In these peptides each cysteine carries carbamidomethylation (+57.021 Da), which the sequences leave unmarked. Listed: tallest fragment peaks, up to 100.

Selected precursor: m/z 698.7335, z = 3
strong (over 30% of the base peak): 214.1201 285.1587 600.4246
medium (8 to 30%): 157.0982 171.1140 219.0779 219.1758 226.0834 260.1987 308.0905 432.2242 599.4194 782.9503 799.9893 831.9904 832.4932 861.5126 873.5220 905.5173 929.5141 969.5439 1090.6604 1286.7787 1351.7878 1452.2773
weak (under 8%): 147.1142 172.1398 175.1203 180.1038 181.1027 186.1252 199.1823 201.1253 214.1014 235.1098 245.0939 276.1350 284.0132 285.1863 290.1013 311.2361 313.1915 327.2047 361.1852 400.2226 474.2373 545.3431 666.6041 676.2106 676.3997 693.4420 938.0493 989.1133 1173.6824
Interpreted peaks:
y1 +K: 147.1142
y2 +L: 260.1987
y7: 861.5126
y9 +TK: 1090.6604
y14(2+): 831.9904
y15(2+) +F: 905.5173
y17(2+) +GA: 969.5439
b1 +[+43.0058]-I: 157.0982
b2 +G: 214.1201
b3 +A: 285.1587
b4 +F: 432.2242
y11-64: 1286.7787
y14-64(2+): 799.9893
y15-64(2+): 873.5220
a2: 186.1252
int. GAF: 276.1350
int. VNV: 313.1915
int. NVL: 327.2047
y14(2+) 13C: 832.4932
Sequence: [+43.0058]-IGAFVNVLM[+15.9949]TKPDLYLLK
Estimated confidence: about even, 40%
Alternatives: nothing close
Measured neutral mass: 2093.179 Da

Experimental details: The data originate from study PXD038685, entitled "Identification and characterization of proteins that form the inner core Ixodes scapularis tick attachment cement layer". The study's record names Ixodes scapularis and Oryctolagus cuniculus. Recorded for this sample: extract: urea protein extract, trypsin digest. The enzyme used for digestion was trypsin. Measurements were performed with Q Exactive HF as the instrument.